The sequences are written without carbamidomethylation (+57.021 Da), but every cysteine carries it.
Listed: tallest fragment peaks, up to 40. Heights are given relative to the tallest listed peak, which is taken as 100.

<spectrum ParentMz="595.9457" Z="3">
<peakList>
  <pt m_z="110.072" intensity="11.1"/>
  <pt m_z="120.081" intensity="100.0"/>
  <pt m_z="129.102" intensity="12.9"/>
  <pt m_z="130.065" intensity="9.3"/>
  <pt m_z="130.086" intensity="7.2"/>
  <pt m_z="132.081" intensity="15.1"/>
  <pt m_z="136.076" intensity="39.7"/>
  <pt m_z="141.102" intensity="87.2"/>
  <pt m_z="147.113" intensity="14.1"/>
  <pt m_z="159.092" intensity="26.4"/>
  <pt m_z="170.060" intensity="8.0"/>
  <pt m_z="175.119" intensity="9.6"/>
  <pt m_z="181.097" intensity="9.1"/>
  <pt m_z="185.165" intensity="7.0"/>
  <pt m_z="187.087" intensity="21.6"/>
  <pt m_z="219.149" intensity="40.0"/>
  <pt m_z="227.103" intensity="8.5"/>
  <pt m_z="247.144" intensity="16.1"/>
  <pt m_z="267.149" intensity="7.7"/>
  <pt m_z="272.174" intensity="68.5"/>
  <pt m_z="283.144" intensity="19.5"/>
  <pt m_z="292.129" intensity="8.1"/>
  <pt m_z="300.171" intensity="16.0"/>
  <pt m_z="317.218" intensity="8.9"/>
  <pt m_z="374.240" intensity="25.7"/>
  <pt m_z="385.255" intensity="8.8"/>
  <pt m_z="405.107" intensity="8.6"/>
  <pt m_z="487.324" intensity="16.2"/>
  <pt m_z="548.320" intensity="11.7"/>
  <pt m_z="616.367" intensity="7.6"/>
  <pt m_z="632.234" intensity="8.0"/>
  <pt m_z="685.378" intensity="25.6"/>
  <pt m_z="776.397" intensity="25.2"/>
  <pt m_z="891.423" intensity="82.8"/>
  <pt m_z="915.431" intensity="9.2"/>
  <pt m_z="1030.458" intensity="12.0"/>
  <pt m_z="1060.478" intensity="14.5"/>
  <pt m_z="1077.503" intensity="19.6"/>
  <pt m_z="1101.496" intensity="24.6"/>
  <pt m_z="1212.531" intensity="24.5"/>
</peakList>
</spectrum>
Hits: {"VFFYQADDDHYIPR": "99%"}
Modified residues: none | Molecular formula: C84H112N20O24 | Backbone bonds with an ion: 9 of 13 | Specificity: one end was not made by the enzyme
Peak assignments:
120.08,imm. F
272.17,y2
219.15,a2
136.08,imm. Y
685.38,y5
1101.50,y9
1212.53,y10-NH3
247.14,b2
1030.46,y8
548.32,y4
110.07,imm. H
175.12,y1
915.43,y7
385.26,y3
292.13,int(YQ)

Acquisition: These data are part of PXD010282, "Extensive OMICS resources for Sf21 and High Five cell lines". Species in the dataset: Spodoptera frugiperda and Trichoplusia ni. Sample details: strain: Sf21; material: cells; extract: tryptic peptides, high pH reversed-phase prefractionated; method: MaxQuant Andromeda peak list, HCD FTMS. The sample was digested using trypsin. Peaks come from MaxQuant's processed lists, in which most multiply charged fragments are given as 1+.